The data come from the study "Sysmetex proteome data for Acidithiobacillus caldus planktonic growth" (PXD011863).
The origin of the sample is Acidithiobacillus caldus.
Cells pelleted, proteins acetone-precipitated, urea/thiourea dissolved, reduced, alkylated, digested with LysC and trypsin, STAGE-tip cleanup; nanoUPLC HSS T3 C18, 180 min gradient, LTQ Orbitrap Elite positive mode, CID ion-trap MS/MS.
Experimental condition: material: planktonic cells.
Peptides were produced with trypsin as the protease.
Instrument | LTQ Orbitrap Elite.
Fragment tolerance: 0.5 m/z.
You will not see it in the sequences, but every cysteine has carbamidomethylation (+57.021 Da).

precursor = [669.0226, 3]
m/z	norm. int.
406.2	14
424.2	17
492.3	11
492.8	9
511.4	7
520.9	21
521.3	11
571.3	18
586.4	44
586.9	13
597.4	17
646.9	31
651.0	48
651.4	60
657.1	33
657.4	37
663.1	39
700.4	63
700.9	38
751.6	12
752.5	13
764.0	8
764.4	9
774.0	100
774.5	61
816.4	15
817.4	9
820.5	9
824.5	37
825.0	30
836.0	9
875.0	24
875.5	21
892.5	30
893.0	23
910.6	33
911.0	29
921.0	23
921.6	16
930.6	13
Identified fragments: {"492.3": "y10²⁺", "520.9": "y11²⁺", "586.4": "y12²⁺", "651.0": "y13²⁺", "700.4": "y14²⁺", "774.0": "y15²⁺", "824.5": "y16²⁺", "875.0": "y17²⁺", "910.6": "y18²⁺", "764.0": "b15-H2O²⁺", "836.0": "b17-H2O²⁺", "892.5": "b18-H2O²⁺", "921.0": "b19-H2O²⁺", "816.4": "b16²⁺ or b8-H2O", "663.1": "p-H2O³⁺"}
Best match: QGATTFVEMGPGRVLSGLGK (0.99)
Mods: none
Molecular formula: C87H145N25O27S
Theoretical neutral mass: 2004.0462 Da
Precursor mass error: -0.1 ppm
Bonds covered: 9 of 19
Protein: Malonyl CoA-acyl carrier protein transacylase (BAE27_00500, A0A1E7YRI7)
Residues: 250-269
Protein's organism: Acidithiobacillus caldus